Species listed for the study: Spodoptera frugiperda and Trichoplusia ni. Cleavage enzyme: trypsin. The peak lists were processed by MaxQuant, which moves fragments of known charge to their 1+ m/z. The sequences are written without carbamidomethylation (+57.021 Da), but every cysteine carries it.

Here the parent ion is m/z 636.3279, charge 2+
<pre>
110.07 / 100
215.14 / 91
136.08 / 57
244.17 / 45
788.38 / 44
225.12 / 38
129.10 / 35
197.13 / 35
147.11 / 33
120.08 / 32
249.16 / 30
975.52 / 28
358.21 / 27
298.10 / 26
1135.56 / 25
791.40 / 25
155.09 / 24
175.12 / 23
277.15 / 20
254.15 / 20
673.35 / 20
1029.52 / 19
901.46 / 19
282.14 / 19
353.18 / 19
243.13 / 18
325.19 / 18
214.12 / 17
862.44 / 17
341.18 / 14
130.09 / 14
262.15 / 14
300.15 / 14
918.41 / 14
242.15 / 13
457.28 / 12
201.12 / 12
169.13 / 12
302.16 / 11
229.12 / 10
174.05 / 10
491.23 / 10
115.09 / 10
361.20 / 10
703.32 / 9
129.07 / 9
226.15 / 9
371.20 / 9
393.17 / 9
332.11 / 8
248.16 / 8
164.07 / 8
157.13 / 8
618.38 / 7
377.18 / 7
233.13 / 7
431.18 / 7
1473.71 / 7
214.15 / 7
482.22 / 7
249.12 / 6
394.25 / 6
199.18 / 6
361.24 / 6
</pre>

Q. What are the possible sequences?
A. ELGAIDSEVNPK
Match confidence: firm, 99%
Alternative assignments: nothing close

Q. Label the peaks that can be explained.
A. y1-H2O = 129.10; y1-NH3 = 130.09; y1 = 147.11; a2 = 215.14; b2-H2O = 225.12; y2-H2O = 226.15; int LGA = 242.15; b2 = 243.13; y2 = 244.17; b3-H2O = 282.14; b3 = 300.15; int DSE = 332.11; y3-NH3 = 341.18; b4-H2O = 353.18; y3 = 358.21; b4 = 371.20; int DSEV = 431.18; y4 = 457.28; y6 = 673.35; y7 = 788.38; y8 = 901.46; y10 = 1029.52

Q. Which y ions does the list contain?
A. y1, y2, y3, y4, y6, y7, y8 and y10.

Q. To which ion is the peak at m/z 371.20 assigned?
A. m/z 371.20: b4, the first 4 residues (ELGA), charge 1+.